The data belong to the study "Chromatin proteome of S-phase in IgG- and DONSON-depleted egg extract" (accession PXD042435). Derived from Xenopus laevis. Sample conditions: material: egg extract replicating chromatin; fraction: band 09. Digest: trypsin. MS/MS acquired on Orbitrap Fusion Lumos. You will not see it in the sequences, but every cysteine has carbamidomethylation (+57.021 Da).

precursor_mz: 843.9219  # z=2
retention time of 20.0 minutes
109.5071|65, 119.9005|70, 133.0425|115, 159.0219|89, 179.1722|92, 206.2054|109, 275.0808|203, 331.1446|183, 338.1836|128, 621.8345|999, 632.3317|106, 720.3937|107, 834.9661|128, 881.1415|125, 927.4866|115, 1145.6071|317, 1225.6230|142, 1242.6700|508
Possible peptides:
* GICNPPLQNNLQYR | 0.90
PTMs: only the fixed ones; Monoisotopic mass: 1685.8308 Da; Backbone bonds with an ion: 4 of 13; Protein match: LOC398743 protein (upk3a.L, Q75W53); Residues: 136-149; Taxon: Xenopus laevis; Neutral mass: 1685.829 Da; Order not fixed by the main ion series: G1-C3, P6-Q12, Y13-R14
Ions assigned:
109.5071|65 "n/a", 119.9005|70 "n/a", 133.0425|115 "imm C(cam)", 159.0219|89 "n/a", 179.1722|92 "n/a", 206.2054|109 "n/a", 275.0808|203 "int. CN", 331.1446|183 "b3", 338.1836|128 "y2", 621.8345|999 "y10^2", 632.3317|106 "n/a", 720.3937|107 "n/a", 834.9661|128 "n/a", 881.1415|125 "n/a", 927.4866|115 "n/a", 1145.6071|317 "y9", 1225.6230|142 "n/a", 1242.6700|508 "y10"